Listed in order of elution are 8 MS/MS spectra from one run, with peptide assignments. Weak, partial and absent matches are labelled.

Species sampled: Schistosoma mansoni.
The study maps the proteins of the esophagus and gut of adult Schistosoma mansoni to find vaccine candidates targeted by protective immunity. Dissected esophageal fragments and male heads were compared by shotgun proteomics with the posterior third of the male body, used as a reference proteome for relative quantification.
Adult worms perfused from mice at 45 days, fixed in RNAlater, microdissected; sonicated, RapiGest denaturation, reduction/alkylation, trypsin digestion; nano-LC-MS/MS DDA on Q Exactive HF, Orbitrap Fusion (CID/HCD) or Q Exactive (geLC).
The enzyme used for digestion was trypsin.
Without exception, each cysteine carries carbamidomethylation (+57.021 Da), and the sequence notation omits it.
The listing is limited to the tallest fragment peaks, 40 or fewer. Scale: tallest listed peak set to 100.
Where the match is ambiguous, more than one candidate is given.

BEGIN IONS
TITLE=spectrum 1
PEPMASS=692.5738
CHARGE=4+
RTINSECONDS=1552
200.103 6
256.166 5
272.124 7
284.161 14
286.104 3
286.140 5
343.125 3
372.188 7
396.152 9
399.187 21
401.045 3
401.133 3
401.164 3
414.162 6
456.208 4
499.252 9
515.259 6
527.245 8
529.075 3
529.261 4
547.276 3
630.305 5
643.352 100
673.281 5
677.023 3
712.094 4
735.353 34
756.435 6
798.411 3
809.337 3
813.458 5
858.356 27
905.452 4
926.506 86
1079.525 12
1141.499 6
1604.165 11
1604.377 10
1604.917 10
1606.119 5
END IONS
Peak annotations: no ion series assigned
Candidate peptides: no peptide assigned

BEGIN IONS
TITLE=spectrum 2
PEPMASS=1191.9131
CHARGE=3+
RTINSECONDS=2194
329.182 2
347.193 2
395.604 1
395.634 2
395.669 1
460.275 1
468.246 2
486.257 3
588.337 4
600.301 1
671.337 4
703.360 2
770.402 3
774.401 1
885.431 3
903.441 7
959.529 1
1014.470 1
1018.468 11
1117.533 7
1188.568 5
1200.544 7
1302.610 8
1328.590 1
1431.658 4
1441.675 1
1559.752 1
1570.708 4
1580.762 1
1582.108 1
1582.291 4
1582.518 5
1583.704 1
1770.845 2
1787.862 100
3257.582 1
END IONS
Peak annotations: no ion series assigned
Candidate peptides: not identified

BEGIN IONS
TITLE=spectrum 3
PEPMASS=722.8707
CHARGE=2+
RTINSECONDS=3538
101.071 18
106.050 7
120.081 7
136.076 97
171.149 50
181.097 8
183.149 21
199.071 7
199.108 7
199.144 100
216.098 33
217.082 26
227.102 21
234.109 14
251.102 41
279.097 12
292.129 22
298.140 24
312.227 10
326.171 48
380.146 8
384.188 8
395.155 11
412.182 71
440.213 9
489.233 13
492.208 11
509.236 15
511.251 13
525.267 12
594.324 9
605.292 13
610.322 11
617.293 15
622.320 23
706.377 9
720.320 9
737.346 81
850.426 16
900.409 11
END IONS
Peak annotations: no ion series assigned
Candidate peptides: unidentified

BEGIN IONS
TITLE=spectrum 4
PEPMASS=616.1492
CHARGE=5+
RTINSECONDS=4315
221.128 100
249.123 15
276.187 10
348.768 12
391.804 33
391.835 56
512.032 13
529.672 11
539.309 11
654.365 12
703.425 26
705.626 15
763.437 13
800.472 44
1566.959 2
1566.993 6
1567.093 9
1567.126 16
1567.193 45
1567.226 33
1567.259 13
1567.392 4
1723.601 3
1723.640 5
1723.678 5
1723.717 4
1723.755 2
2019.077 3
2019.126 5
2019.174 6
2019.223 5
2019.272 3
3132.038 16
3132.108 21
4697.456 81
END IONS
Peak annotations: no ion series assigned
Candidate peptides: not identified

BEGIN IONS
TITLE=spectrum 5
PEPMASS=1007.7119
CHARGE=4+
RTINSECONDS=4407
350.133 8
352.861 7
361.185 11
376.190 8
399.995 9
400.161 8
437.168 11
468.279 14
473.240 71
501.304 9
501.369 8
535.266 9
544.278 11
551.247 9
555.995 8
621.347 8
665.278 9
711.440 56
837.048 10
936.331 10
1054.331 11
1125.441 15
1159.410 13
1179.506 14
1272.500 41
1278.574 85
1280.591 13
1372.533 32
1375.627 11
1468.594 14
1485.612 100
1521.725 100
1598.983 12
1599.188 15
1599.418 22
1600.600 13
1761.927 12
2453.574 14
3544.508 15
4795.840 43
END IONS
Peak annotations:
1485.612: b13
1521.725: y14
473.240: int. DLPF
711.440: y7
1372.533: b12
1125.441: b10-17
1468.594: b13-17
468.279: int. PISAV
361.185: b3
544.278: int. PFLDA
437.168: int. DAYS
501.304: y5
350.133: int. DAY
Candidate peptides: {"NVFDDEDLHGDDLPFLDAYSDLPSDEMNHPISAVPK": 0.60, "none of these": 0.40}

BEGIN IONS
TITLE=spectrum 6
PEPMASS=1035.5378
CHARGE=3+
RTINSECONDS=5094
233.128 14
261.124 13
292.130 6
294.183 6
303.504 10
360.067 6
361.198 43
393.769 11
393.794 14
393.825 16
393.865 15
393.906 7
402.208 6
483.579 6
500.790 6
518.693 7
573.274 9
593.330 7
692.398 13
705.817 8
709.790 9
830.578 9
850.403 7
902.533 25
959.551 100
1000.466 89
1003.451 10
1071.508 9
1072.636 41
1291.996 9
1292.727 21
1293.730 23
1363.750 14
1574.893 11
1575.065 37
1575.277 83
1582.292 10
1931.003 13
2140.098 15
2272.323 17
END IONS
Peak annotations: no ion series assigned
Candidate peptides: none found

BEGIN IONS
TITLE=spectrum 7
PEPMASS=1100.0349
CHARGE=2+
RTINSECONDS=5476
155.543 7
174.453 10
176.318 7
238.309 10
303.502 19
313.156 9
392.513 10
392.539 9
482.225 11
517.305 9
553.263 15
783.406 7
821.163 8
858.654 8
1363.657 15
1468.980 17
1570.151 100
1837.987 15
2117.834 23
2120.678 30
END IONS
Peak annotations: no ion series assigned
Candidate peptides: unidentified

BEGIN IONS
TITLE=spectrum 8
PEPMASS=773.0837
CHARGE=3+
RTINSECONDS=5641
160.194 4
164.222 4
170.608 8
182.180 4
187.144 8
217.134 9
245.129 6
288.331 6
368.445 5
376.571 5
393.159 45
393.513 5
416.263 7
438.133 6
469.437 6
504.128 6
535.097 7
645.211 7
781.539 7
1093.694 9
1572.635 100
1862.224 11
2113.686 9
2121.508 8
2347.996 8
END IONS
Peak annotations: no ion series assigned
Candidate peptides: unassigned